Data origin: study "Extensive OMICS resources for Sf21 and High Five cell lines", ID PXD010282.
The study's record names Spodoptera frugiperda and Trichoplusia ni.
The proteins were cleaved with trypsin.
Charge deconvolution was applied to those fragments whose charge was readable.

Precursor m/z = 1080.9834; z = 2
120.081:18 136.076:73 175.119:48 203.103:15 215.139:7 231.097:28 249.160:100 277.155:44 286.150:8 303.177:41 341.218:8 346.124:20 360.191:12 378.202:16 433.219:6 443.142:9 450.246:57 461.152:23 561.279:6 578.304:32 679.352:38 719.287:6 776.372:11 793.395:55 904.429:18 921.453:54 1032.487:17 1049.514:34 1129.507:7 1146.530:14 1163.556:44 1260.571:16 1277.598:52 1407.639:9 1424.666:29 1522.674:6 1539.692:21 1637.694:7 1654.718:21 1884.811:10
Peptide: YITEDDFNNQQNTQFQR
Confidence: 99%
Modifications: none; Elemental formula: C92H133N27O34; Order not fixed by the main ion series: Y1-I2
Assigned peaks: 175.119 y1, 303.177 y2, 450.246 y3, 578.304 y4, 679.352 y5, 793.395 y6, 921.453 y7, 1049.514 y8, 1163.556 y9, 1277.598 y10, 1424.666 y11, 1539.692 y12, 1654.718 y13, 1884.811 y15, 277.155 b2, 378.202 b3, 286.150 y2-NH3, 433.219 y3-NH3, 561.279 y4-NH3, 776.372 y6-NH3, 904.429 y7-NH3, 1032.487 y8-NH3, 1146.530 y9-NH3, 1260.571 y10-NH3, 1407.639 y11-NH3, 1522.674 y12-NH3, 1637.694 y13-NH3, 360.191 b3-H2O, 719.287 b6-H2O, 249.160 a2, 203.103 int TE-CO, 215.139 int IT, 231.097 int TE, 346.124 int TED, 461.152 int TEDD, 120.081 imm(F), 136.076 imm(Y)